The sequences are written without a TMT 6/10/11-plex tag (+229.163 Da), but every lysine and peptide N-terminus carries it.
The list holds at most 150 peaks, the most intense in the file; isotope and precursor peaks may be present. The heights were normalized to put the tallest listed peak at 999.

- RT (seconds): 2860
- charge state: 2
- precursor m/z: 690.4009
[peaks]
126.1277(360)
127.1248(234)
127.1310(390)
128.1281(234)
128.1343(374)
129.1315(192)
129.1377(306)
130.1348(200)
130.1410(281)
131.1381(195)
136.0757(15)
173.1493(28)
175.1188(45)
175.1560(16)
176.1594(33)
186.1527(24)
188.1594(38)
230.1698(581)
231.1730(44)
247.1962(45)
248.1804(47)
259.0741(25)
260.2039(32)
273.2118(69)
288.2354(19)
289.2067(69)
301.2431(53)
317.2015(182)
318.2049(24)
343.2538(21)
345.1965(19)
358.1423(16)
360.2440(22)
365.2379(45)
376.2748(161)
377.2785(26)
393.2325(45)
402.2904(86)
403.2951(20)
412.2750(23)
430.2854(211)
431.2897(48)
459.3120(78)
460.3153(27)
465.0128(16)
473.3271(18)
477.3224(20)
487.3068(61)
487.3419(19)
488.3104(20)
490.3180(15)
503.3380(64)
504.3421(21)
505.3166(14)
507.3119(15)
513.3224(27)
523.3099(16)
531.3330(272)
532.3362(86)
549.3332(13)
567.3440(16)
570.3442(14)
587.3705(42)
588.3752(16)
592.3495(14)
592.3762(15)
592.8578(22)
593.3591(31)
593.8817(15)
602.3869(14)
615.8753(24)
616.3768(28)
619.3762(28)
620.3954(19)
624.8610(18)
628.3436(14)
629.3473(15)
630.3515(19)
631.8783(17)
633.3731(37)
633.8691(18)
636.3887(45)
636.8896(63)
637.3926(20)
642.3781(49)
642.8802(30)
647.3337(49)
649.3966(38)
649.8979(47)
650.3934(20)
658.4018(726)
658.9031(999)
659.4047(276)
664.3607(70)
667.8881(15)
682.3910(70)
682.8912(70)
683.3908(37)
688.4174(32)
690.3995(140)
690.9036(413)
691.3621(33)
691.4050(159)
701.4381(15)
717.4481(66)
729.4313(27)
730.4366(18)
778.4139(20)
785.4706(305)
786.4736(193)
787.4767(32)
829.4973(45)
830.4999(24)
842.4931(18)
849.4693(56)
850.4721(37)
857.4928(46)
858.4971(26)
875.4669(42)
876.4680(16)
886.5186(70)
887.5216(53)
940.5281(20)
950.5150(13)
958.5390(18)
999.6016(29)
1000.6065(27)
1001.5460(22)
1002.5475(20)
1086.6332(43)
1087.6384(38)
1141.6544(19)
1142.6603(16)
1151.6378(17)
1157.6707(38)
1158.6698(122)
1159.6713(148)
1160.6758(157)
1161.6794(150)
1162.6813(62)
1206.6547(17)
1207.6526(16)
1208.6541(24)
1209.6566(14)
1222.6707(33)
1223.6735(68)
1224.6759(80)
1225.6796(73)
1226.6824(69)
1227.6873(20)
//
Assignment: SLTPTQM[+15.9949]K, 98%
Elemental formula: C54[13C]8H108N12[15N]2O18S
Calculated monoisotopic mass: 1378.7896 Da
Share of listed intensity explained: 67%
Bonds covered: 6 of 7
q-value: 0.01
Protein match: Muscle-specific protein 300 kDa (Msp300, M9MRD1)
Species: Drosophila melanogaster
Precursor neutral mass: 1378.787 Da
Peak assignments:
| m/z | ion |
|---|---|
| 376.2748 | y1 +K |
| 523.3099 | y2 +M[+15.9949] |
| 849.4693 | y5 +PTQ |
| 950.5150 | y6 +T |
| 317.2015 | b1 +S |
| 430.2854 | b2 +L |
| 531.3330 | b3 +T |
| 729.4313 | b5 +PT |
| 857.4928 | b6 +Q |
| 459.3120 | y2-CH4SO |
| 587.3705 | y3-CH4SO |
| 688.4174 | y4-CH4SO |
| 785.4706 | y5-CH4SO |
| 886.5186 | y6-CH4SO |
| 999.6016 | y7-CH4SO |
| 412.2750 | b2-H2O |
| 513.3224 | b3-H2O |
| 940.5281 | b7-CH4SO |
| 289.2067 | a1 |
| 402.2904 | a2 |
| 503.3380 | a3 |
| 701.4381 | a5 |
| 829.4973 | a6 |
| 658.4018 | precursor-CH4SO²⁺ |
| 690.3995 | precursor²⁺ |
| 230.1698 | whole tag |
| 126.1277 | reporter |
| 127.1248 | reporter |
| 127.1310 | reporter |
| 128.1281 | reporter |
| 128.1343 | reporter |
| 129.1315 | reporter |
| 129.1377 | reporter |
| 130.1348 | reporter |
| 130.1410 | reporter |
| 131.1381 | reporter |
| 231.1730 | whole tag isotope |
| 318.2049 | b1 isotope |
| 377.2785 | y1 isotope |
| 403.2951 | a2 isotope |
| 431.2897 | b2 isotope |
| 460.3153 | y2-CH4SO isotope |
| 504.3421 | a3 isotope |
| 532.3362 | b3 isotope |
| 588.3752 | y3-CH4SO isotope |
| 658.9031 | precursor-CH4SO²⁺ isotope |
| 659.4047 | precursor-CH4SO²⁺ 2nd isotope |
| 730.4366 | b5 isotope |
| 786.4736 | y5-CH4SO isotope |
| 787.4767 | y5-CH4SO 2nd isotope |
| 830.4999 | a6 isotope |
| 850.4721 | y5 isotope |
| 858.4971 | b6 isotope |
| 887.5216 | y6-CH4SO isotope |
| 1000.6065 | y7-CH4SO isotope |

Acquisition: The biological source of the sample is Drosophila melanogaster. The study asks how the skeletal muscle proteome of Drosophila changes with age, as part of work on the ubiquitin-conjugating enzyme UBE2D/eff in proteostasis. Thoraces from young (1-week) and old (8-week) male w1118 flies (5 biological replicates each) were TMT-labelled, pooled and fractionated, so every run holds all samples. The sample: run type: fraction series; strain: w1118; material: thorax (skeletal muscle), male; mixed conditions: age 1 week and 8 weeks; fraction: 1. The digestion used trypsin. The peptide ions were fragmented by HCD; the mass spectrometer was Orbitrap Fusion.